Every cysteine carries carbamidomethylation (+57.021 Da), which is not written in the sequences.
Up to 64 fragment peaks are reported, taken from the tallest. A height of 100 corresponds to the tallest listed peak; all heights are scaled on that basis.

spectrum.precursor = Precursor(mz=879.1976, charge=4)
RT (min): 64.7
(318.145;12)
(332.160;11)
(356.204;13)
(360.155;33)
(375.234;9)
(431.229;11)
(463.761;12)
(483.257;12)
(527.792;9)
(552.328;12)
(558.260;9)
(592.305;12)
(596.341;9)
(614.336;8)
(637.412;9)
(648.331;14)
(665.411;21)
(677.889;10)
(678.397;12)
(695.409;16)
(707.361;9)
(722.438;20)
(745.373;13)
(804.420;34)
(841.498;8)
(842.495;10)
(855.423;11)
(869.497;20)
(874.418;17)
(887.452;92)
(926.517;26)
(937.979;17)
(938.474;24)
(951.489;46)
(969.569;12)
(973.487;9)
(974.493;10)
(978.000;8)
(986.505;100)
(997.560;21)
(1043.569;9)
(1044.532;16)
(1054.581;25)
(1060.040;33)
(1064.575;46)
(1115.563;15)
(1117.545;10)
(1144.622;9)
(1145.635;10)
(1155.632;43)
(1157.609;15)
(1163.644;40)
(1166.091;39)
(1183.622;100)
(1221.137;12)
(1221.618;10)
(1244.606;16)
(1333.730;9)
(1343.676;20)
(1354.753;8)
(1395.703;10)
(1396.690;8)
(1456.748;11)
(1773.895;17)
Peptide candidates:
1) AAGRPVIGFGAGEPDFPTPGYIVEAAVEACRNPK (very strong, 99%)
Modifications: only the fixed ones
Monoisotopic mass: 3512.7511 Da
Backbone bonds with an ion: 22 of 33
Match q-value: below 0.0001
Order taken from the database: A1-R4, P5-V6, P19-Y21, A29-K34
Peak labels: 318.145 -> int. PGY, 356.204 -> b_4, 360.155 -> int. PDF, 431.229 -> int. PGYI, 463.761 -> b_10++, 527.792 -> b_12++, 552.328 -> b_6, 558.260 -> int. PDFPT, 592.305 -> b_13++, 637.412 -> a_7, 665.411 -> b_7, 722.438 -> b_8, 745.373 -> y_6, 869.497 -> b_9, 874.418 -> y_7, 887.452 -> y_16++, 926.517 -> b_10, 937.979 -> y_17++, 938.474 -> y_17++ 13C, 969.569 -> a_11, 973.487 -> y_8, 974.493 -> y_8 13C, 978.000 -> y_18-NH3++, 986.505 -> y_18++, 997.560 -> b_11, 1044.532 -> y_9, 1054.581 -> b_12, 1060.040 -> y_19++, 1115.563 -> y_10, 1117.545 -> y_20++, 1155.632 -> a_13, 1166.091 -> y_21++, 1183.622 -> b_13, 1244.606 -> y_11, 1343.676 -> y_12, 1395.703 -> b_15, 1396.690 -> y_26++, 1456.748 -> y_13, 1773.895 -> y_16

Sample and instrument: The sample originates from Streptomyces peucetius subsp. caesius. Digestion: trypsin. Instrument: Q Exactive HF, HCD.